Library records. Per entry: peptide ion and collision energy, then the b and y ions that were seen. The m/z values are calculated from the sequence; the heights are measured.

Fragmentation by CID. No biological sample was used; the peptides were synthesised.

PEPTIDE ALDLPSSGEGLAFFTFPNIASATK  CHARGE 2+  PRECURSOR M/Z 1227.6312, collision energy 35
[
406.230 : 40 = y4
413.239 : 20 = b4
477.267 : 60 = y5
590.351 : 20 = y6
684.356 : 20 = b7
704.394 : 20 = y7
741.378 : 10 = b8
801.446 : 839 = y8
870.420 : 60 = b9
927.442 : 60 = b10
929.473 : 10 = y18^2
948.515 : 440 = y9
1021.515 : 999 = y20^2
1040.526 : 190 = b11
1049.563 : 509 = y10
1078.057 : 240 = y21^2
1111.563 : 250 = b12
1135.571 : 20 = y22^2
1196.631 : 619 = y11
1258.631 : 170 = b13
1343.699 : 559 = y12
1405.700 : 170 = b14
1414.737 : 579 = y13
1506.747 : 150 = b15
1527.821 : 60 = y14
1584.842 : 220 = y15
1653.816 : 210 = b16
1713.885 : 50 = y16
1770.906 : 100 = y17
1857.938 : 40 = y18
1944.970 : 20 = y19
1977.996 : 30 = b19
]

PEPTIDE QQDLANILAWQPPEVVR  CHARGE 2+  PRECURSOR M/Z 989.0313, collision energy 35
[
556.273 : 10 = b5
599.351 : 30 = y5
654.377 : 10 = y11^2
670.315 : 10 = b6
696.404 : 999 = y6
783.400 : 40 = b7
824.462 : 290 = y7
860.973 : 10 = y15^2
896.484 : 50 = b8
967.521 : 60 = b9
1010.542 : 170 = y8
1081.579 : 160 = y9
1153.600 : 110 = b10
1194.663 : 140 = y10
1281.659 : 390 = b11
1307.747 : 30 = y11
1378.711 : 10 = b12
1421.790 : 40 = y12
1492.827 : 10 = y13
1605.911 : 10 = y14
1802.944 : 20 = b16
]

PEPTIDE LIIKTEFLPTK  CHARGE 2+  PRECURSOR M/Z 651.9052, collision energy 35
[
227.175 : 180 = b2
248.160 : 30 = y2
340.259 : 70 = b3
345.213 : 500 = y3
458.297 : 140 = y4
468.354 : 50 = b4
482.279 : 110 = y8^2
528.329 : 10 = b9^2
538.821 : 609 = y9^2
569.402 : 90 = b5
578.852 : 30 = b10^2
595.363 : 130 = y10^2
605.366 : 190 = y5
698.445 : 90 = b6
734.408 : 210 = y6
835.456 : 999 = y7
845.513 : 110 = b7
958.597 : 450 = b8
963.551 : 440 = y8
1076.635 : 410 = y9
1156.698 : 90 = b10
]

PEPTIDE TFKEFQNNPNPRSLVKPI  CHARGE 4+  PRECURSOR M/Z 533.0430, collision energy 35
[
229.155 : 100 = y2
249.123 : 80 = b2
341.882 : 20 = y9^3
357.250 : 20 = y3
374.233 : 360 = y10^3
377.218 : 30 = b3
391.198 : 90 = b6^2
406.771 : 20 = y7^2
412.247 : 30 = y11^3
448.219 : 100 = b7^2
450.261 : 40 = y12^3
455.298 : 90 = y8^2
456.318 : 80 = y4
491.913 : 60 = b12^3
492.948 : 30 = y13^3
505.241 : 350 = b8^2
512.319 : 60 = y9^2
520.923 : 20 = b13^3
541.970 : 20 = y14^3
553.767 : 20 = b9^2
560.846 : 999 = y10^2
584.985 : 20 = y15^3
610.788 : 20 = b10^2
617.867 : 240 = y11^2
627.683 : 340 = y16^3
634.339 : 20 = b16^3
653.329 : 30 = b5
656.434 : 40 = y6
659.315 : 20 = b11^2
666.690 : 60 = b17^3
674.888 : 390 = y12^2
676.706 : 230 = y17^3
738.918 : 10 = y13^2
781.388 : 50 = b6
837.423 : 20 = b14^2
886.958 : 10 = b15^2
895.431 : 30 = b7
1009.474 : 30 = b8
]

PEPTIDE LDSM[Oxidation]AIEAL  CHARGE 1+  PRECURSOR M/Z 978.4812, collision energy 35
[
332.182 : 40 = y3
445.266 : 30 = y4
463.186 : 30 = b4
516.303 : 120 = y5
534.223 : 180 = b5
647.307 : 450 = b6
663.338 : 120 = y6
750.370 : 50 = y7
776.349 : 549 = b7
847.387 : 999 = b8
]

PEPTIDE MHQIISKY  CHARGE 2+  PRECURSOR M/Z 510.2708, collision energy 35
[
182.081 : 140 = y1
269.107 : 999 = b2
310.176 : 140 = y2
355.686 : 30 = b6^2
397.208 : 769 = y3
419.734 : 270 = b7^2
444.751 : 509 = y7^2
623.333 : 899 = b5
710.365 : 400 = b6
751.435 : 779 = y6
838.460 : 240 = b7
888.494 : 100 = y7
]

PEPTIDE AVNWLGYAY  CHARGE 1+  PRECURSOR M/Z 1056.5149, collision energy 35
[
471.235 : 49 = b4
584.319 : 185 = b5
586.287 : 99 = y5
641.341 : 74 = b6
772.366 : 62 = y6
804.404 : 579 = b7
875.441 : 999 = b8
886.409 : 74 = y7
]